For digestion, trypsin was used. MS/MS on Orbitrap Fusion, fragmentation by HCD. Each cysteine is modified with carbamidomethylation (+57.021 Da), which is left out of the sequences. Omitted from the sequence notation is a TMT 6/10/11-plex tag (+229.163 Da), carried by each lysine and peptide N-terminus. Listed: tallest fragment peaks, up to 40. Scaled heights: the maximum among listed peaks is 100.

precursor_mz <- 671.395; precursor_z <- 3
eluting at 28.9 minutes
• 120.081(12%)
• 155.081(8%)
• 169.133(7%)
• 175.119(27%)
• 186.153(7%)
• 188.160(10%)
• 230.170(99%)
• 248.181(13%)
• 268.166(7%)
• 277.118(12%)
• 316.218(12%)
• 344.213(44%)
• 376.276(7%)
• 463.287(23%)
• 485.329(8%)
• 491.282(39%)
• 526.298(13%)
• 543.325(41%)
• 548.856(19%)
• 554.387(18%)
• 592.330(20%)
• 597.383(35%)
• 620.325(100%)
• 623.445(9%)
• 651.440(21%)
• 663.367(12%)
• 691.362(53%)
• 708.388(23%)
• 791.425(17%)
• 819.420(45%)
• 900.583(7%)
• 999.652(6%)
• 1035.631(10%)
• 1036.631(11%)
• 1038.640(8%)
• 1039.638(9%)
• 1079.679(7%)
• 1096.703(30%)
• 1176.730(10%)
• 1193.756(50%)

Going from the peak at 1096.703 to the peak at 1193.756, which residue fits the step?
The gap equals 97.053 and corresponds to proline (P), which has a residue mass of 97.053.

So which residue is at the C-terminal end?
R = arginine.

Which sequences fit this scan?
NFEAQPPVKPGLTR
Chance of being right: 0.99
Also possible: none close

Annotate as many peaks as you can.
immonium F = 120.08, PG internal = 155.08, y1 = 175.12, tag ion = 230.17, PGL internal = 268.17, FE internal = 277.12, a1 = 316.22, b1 = 344.21, a2 = 463.29, b2 = 491.28, y5-NH3 = 526.30, y5 = 543.33, y8++ = 548.86, PVK internal = 554.39, a3 = 592.33, y9++ = 597.38, b3 = 620.33, PPVK internal = 651.44, a4 = 663.37, b4 = 691.36, a5 = 791.43, b5 = 819.42, y6 = 900.58, y7 = 999.65, y8-NH3 = 1079.68, y8 = 1096.70, y9-NH3 = 1176.73, y9 = 1193.76

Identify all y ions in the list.
y1, y5, y6, y7, y8 and y9.

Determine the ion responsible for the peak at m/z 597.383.
Ion y9++ is the peak at m/z 597.383: the last 9 residues (PPVKPGLTR), charge 2+.